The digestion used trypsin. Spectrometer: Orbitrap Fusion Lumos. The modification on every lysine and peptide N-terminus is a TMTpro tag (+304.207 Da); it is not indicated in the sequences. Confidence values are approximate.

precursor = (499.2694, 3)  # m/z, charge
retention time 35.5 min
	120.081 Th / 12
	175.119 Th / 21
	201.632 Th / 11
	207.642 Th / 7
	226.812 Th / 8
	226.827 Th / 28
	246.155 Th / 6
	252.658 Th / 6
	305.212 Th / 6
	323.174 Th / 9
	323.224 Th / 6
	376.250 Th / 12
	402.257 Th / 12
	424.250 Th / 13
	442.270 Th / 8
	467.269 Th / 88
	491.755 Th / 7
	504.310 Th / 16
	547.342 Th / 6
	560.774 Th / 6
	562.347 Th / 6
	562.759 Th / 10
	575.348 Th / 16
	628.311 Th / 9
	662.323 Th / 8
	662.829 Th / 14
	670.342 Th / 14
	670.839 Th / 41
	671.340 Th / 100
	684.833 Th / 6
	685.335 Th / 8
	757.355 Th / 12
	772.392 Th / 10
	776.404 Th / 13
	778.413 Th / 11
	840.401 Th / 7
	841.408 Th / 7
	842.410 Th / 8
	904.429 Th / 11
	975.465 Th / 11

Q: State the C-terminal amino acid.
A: Arginine, symbol R.

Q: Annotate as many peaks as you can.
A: 175.119 is y1, 246.155 is y2, 402.257 is y3, 201.632 is y3++, 323.174 is y5++, 560.774 is y9++, 376.250 is b1, 504.310 is b2, 575.348 is b3, 628.311 is y5-NH3, 757.355 is y6-NH3, 904.429 is y7-NH3, 975.465 is y8-NH3, 120.081 is Imm-F, 305.212 is whole tag

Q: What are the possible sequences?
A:
1. AQAFEQDRAR: 99%

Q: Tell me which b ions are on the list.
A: b1, b2 and b3.

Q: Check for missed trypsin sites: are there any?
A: After R8; 1 in total.